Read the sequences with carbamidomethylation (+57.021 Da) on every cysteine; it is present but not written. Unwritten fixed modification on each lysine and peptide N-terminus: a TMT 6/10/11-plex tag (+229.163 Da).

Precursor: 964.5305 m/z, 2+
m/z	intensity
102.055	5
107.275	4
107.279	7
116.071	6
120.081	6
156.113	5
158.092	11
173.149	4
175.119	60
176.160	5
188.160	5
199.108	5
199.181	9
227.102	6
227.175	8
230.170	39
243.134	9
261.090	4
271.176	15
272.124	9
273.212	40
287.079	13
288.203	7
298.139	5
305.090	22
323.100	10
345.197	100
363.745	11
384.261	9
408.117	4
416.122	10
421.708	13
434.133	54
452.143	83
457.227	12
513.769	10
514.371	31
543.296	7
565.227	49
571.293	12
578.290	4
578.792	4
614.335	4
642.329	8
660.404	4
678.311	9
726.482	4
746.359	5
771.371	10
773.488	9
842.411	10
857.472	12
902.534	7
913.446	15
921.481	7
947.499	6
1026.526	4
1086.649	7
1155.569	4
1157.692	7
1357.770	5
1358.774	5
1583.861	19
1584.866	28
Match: DPEAEAALELALSITR
Estimated confidence: probable, 95%
Mods: only the fixed ones
Species: Mus musculus
Ions assigned: 102.055 is imm(E); 158.092 is y1-NH3; 175.119 is y1; 230.170 is cleaved tag; 272.124 is internal-AEA; 298.139 is internal-PEA; 345.197 is b1; 543.296 is a3; 571.293 is b3; 614.335 is a4; 642.329 is b4; 660.404 is y6; 771.371 is b5; 773.488 is y7; 842.411 is b6; 902.534 is y8; 913.446 is b7; 1026.526 is b8; 1086.649 is y10; 1155.569 is b9; 1157.692 is y11; 1357.770 is y13; 1358.774 is y13 isotope; 1583.861 is y15; 1584.866 is y15 isotope

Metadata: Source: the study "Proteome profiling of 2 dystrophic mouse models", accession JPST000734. The sample material stems from Mus musculus. Experimental condition: strain: C57BL/6 background; material: tibialis anterior muscle; health: mixed: healthy and Duchenne muscular dystrophy models; multiplexed genotypes: wild type, mdx, mdx52 (3 mice each); fraction: IEF fraction 09. The peptides result from digestion with trypsin. Recorded with HCD fragmentation (instrument: Q Exactive).